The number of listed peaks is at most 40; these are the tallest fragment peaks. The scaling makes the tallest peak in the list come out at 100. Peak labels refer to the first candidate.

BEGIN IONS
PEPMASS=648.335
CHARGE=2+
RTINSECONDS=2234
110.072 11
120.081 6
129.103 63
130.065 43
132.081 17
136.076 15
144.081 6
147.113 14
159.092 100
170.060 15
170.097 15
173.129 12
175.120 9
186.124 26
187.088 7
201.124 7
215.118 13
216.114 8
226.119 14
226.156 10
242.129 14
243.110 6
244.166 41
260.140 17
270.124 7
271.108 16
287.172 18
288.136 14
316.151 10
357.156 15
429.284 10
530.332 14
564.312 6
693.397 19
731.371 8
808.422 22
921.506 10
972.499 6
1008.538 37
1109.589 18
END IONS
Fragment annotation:
- 159.092: immonium W
- 129.103: y1-H2O
- 244.166: y2
- 1008.538: y9
- 186.124: int GK
- 808.422: y7
- 693.397: y6
- 1109.589: y10
- 287.172: int TGK
- 260.140: a2
- 357.156: b3-H2O
- 136.076: immonium Y
- 530.332: y5
- 147.113: y1
- 288.136: b2
- 173.129: int SL-CO
- 316.151: int SLD
- 429.284: y4
- 226.156: y2-H2O
- 921.506: y8
- 270.124: b2-H2O
- 201.124: int SL
Interpretation: WTSLDYTGKPK - confident
PTMs: none
Formula: C60H90N14O18
Theoretical neutral mass: 1294.6558 Da
Share of listed intensity explained: 70%
Bonds covered: 9 of 10
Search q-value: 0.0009

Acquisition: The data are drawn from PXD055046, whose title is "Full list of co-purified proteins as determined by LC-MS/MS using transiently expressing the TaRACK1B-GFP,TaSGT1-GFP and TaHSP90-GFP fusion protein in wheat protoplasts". The sample was taken from Triticum aestivum. Sample details: material: protoplasts; genotype: transient expression of TaSGT1-GFP; treatment: bait TaSGT1-GFP; time: 16 h after transfection; extract: immunoprecipitation eluate. enzyme=trypsin. The data were collected using HCD fragmentation.